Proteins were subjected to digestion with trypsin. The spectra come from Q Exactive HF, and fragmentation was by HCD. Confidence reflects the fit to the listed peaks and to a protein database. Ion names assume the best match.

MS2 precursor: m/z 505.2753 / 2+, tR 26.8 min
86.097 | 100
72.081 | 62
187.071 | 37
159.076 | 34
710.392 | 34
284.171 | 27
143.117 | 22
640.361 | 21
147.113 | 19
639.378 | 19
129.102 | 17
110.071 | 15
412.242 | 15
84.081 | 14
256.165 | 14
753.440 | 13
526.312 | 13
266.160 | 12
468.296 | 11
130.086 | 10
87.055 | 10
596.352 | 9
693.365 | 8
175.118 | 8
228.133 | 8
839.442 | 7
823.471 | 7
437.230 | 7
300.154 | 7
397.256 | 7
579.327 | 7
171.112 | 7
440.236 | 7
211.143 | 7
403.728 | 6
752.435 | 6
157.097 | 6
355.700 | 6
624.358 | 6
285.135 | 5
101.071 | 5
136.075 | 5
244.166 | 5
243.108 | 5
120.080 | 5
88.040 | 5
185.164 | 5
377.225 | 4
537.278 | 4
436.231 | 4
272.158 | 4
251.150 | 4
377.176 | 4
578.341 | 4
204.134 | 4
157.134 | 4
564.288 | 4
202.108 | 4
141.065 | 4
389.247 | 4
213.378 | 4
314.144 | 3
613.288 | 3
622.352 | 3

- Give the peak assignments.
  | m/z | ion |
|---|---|
| 147.113 | y1 |
| 284.171 | y2 |
| 397.256 | y3 |
| 468.296 | y4 |
| 596.352 | y5 |
| 710.392 | y6 |
| 355.700 | y6++ |
| 823.471 | y7 |
| 412.242 | y7++ |
| 187.071 | b2 |
| 300.154 | b3 |
| 613.288 | b6 |
| 129.102 | y1-H2O |
| 130.086 | y1-NH3 |
| 266.160 | y2-H2O |
| 579.327 | y5-NH3 |
| 693.365 | y6-NH3 |
| 403.728 | y7-NH3++ |
| 88.040 | a1 |
| 159.076 | a2 |
| 272.158 | a3 |
| 228.133 | LN internal |
| 243.108 | NQ internal |
| 251.150 | IH internal |
| 314.144 | NQA internal |
| 84.081 | K-NH3 immonium |
| 86.097 | L/I immonium |
| 87.055 | N immonium |
| 101.071 | Q immonium |
| 110.071 | H immonium |

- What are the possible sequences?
  #1 DALNQAIHK, probability 99%

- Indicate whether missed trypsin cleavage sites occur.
  It has none.

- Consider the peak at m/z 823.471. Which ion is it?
  What appears at m/z 823.471 is y7, namely the last 7 residues (LNQAIHK), charge 1+.

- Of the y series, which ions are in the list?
  y1, y2, y3, y4, y5, y6 and y7.